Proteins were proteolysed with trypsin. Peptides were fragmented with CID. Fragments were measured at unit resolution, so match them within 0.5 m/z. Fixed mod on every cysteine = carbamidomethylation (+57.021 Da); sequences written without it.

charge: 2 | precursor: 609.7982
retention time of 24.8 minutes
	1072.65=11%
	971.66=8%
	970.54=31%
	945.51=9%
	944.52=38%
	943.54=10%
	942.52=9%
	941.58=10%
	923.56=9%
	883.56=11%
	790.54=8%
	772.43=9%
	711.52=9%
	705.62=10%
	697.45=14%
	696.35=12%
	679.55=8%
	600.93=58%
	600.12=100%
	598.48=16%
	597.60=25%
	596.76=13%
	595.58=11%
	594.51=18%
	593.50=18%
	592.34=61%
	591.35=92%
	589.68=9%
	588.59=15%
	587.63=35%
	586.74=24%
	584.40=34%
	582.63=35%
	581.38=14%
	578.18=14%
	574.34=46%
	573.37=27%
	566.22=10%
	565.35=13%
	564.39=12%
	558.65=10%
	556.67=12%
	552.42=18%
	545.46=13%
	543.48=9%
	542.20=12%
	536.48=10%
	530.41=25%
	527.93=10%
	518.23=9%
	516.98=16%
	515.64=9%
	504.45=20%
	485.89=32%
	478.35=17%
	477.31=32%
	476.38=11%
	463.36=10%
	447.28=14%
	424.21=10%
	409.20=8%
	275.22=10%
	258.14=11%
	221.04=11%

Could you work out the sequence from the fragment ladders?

Precursor m/z = 609.7982, charge = 2+, neutral mass = 1217.582 Da.

y ladder (C-terminus first), start = water + proton (19.018):
y2 275.22: +256.20 = possibly K/Q + K/Q
y4 447.28: +172.06 = maybe A + T, or D + G; order not shown
y5 584.40: +137.12 = H
y6 697.45: +113.05 = L/I
y7 883.56: +186.11 = W
y8 970.54: +86.98 = S
From the last y ion to the whole peptide (MH+): 248.05 = maybe F + T, or M(+15.99) + T; order not shown

b ions: N-terminus first, starting mass one proton (1.007):
b ion 772.43: +771.42 = residues left unassigned
b ion 944.52: +172.09 = maybe A + T, or D + G; order not shown
b ion 1072.65: +128.13 = K/Q
The whole peptide (MH+ - H2O) lies 127.93 above the last b ion, matching K/Q

Putting the steps together: (248.05 Da)SWLH(172.09 Da)(K/Q)(K/Q). This is not a full sequence. Mass does not tell L from I, so L stands for either.

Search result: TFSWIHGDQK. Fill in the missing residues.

Gap 248.05 -> TF (248.116)
Gap 172.09 -> GD (172.048)
Whole peptide: calculated 1217.583 Da, measured 1217.582.

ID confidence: 99%
Labelled peaks:
275.22,y2
447.28,y4
584.40,y5
697.45,y6
883.56,y7
970.54,y8
485.89,y8^2
772.43,b6
944.52,b8
1072.65,b9
945.51,b8 iso1
971.66,y8 iso1